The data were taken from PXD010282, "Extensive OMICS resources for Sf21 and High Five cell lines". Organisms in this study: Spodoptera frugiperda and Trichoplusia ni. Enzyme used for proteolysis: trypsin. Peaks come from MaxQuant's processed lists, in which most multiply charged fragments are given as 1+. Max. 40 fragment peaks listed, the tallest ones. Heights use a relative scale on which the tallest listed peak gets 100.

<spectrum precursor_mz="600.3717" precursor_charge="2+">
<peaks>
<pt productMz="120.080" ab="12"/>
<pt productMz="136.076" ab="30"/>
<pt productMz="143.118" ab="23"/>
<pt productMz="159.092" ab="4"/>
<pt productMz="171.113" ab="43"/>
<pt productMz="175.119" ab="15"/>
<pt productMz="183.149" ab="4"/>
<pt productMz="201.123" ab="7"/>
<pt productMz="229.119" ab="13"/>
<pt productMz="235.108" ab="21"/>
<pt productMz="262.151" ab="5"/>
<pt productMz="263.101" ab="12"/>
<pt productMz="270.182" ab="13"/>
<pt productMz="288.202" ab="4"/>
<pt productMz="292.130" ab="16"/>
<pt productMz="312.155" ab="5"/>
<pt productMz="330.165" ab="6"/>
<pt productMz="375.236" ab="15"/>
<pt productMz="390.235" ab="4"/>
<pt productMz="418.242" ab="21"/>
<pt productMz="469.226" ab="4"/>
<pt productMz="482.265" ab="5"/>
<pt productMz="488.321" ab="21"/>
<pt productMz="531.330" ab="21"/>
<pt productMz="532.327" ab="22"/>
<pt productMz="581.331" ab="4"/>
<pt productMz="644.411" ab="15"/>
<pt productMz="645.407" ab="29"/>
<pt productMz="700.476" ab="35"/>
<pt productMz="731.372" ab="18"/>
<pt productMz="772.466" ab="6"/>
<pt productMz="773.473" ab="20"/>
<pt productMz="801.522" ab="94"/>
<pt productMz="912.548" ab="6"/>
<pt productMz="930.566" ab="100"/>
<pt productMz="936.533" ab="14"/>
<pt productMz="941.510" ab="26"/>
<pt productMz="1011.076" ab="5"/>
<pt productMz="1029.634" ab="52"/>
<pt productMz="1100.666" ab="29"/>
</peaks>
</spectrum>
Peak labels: a2 (143.118), b2 (171.113), y1 (175.119), int. TV (201.123), int. VE (229.119), b3 (270.182), y2 (288.202), int. VET-H2O (312.155), int. VET (330.165), y3 (375.236), b5-H2O (482.265), y4 (488.321), b6-H2O (581.331), y6 (700.476), y7 (801.522), b9 (912.548), y8 (930.566), y9 (1029.634), y10 (1100.666)
Candidate peptides:
#1 VAVETVLISLR	very strong, 99%
Modifications: none
Molecular formula: C54H98N14O16
Calculated mass: 1198.7285 Da
Mass error: +0.3 ppm
Cleavages seen: 9 of 10
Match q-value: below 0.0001
Neutral mass: 1198.729 Da